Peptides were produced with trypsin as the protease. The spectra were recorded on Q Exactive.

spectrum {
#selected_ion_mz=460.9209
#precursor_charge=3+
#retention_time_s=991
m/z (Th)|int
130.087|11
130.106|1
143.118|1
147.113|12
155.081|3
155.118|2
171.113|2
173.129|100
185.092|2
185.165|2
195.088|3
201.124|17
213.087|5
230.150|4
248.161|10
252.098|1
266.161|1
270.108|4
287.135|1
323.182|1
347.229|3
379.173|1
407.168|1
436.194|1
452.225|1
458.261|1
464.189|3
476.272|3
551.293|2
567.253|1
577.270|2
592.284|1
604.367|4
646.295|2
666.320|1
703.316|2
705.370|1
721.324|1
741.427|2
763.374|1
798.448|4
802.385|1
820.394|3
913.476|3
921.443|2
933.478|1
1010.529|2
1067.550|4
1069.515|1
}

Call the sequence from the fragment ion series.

A neutral mass of 1379.741 Da follows from the precursor at m/z 460.9209 with charge 3+.

With water plus a proton (19.018) as the starting point, the y ladder from the C-terminus reads:
y1 147.113: +128.095 = K
y2 248.161: +101.048 = T
y3 347.229: +99.068 = V
y4 476.272: +129.043 = E
y5 604.367: +128.095 = K
y6 741.427: +137.060 = H
y7 798.448: +57.021 = G
y8 913.476: +115.028 = D
y9 1010.529: +97.053 = P
y10 1067.550: +57.021 = G
Taking the last y ion from MH+ leaves 313.20 = a stretch of undetermined residues

These steps get as far as [313.20 Da]GPDGHKEVTK, leaving the gaps open.

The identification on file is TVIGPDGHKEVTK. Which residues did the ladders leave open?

- TVI: calculated 313.200, observed 313.20
Total: 1379.741 Da calculated, 1379.741 Da from the precursor.

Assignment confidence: 99%
Assignments:
ion	m/z
y1-NH3	130.087
int(IG-CO)	143.118
y1	147.113
int(GP)	155.081
int(IG)	171.113
a2	173.129
int(PD-CO)	185.092
int(GH)	195.088
b2	201.124
int(PD)	213.087
y2-H2O	230.150
y2	248.161
int(HK)	266.161
int(GPD)	270.108
int(GHK)	323.182
y3	347.229
int(PDGH)	407.168
int(GHKE)	452.225
y4-H2O	458.261
y4	476.272
y5	604.367
y6	741.427
y7	798.448
y8	913.476
y9	1010.529
y10	1067.550